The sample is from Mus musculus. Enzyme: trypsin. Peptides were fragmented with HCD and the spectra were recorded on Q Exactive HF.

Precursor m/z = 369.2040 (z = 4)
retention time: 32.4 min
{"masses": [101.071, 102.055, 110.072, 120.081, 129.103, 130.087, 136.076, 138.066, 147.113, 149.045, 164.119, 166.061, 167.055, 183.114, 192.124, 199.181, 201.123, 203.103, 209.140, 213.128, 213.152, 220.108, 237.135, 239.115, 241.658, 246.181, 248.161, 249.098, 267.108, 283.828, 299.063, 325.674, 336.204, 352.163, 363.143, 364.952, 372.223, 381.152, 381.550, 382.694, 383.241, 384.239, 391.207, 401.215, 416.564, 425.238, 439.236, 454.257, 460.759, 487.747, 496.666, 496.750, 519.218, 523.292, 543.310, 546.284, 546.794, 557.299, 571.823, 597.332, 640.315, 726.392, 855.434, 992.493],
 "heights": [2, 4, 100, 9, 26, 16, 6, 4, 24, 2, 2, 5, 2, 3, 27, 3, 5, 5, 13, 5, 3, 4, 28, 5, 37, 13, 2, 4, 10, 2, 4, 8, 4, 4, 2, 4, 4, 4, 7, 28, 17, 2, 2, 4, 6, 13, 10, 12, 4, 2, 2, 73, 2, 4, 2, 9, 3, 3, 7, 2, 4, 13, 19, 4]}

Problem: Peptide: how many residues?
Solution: Residue count: 12.

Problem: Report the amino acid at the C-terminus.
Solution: Lysine [K].

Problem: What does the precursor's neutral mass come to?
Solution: M = (m/z − 1.00728) × 4 = 1472.787 Da.

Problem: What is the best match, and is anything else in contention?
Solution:
1) HENLRNIDVHVK, high

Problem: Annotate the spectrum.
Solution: 110.072 (immonium H); 496.750 (b8++); 241.658 (y4++); 237.135 (internal VH); 382.694 (b6++); 192.124 (y3++); 129.103 (y1-H2O+); 147.113 (y1+); 383.241 (y3+); 130.087 (y1-NH3+); 209.140 (internal VH-CO); 246.181 (y2+); 267.108 (b2+); 439.236 (b7++); 546.284 (b9++); 325.674 (b5++); 239.115 (a2+); 249.098 (b2-H2O+); 102.055 (immonium E); 992.493 (b8+); 352.163 (internal DVH); 381.152 (b3+); 336.204 (internal VHV); 364.952 (precursor-NH3++++); 597.332 (y5+); 384.239 (internal NLR); 363.143 (b3-H2O+); 487.747 (b8-H2O++)

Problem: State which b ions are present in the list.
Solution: b2, b3, b5, b6, b7, b8 and b9.